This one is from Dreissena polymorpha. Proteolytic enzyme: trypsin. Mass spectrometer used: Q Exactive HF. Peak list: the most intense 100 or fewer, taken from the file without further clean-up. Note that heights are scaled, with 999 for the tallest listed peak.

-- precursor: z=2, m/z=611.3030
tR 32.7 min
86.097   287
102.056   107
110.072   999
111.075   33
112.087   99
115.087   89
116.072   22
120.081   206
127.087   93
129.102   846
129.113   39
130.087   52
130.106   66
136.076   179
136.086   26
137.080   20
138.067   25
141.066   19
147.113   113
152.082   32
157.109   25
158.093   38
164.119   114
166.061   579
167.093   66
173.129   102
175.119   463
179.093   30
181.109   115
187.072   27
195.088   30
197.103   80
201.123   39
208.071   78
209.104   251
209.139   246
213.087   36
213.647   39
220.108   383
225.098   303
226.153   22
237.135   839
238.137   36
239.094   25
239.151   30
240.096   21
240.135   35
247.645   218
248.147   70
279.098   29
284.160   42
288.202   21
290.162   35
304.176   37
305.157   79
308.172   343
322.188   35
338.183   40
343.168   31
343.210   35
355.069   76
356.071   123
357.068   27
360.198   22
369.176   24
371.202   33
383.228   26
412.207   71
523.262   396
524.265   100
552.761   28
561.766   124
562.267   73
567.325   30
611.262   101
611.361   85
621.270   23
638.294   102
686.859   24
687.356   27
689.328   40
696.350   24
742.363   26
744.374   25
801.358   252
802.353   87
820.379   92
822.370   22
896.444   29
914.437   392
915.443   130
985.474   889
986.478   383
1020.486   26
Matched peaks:
175.119	y1
360.198	y3
523.262	y4
638.294	y5
801.358	y6
914.437	y7
985.474	y8
561.766	y9++
237.135	b2
308.172	b3
157.109	y1-H2O
158.093	y1-NH3
621.270	y5-NH3
552.761	y9-H2O++
290.162	b3-H2O
209.139	a2
181.109	internal HA-CO
209.104	internal HA
279.098	internal YD
322.188	internal HAL
86.097	imm L/I
110.072	imm H
112.087	imm R-NH3
129.113	imm R
136.076	imm Y
111.075	imm H isotope
137.080	imm Y isotope
238.137	b2 isotope
524.265	y4 isotope
562.267	y9++ isotope
915.443	y7 isotope
986.478	y8 isotope
Call: VHALYDYNAR, probability 0.99
PTMs: none | Chemical formula: C55H80N16O16 | Monoisotopic mass: 1220.5938 Da | Matched intensity: 57% | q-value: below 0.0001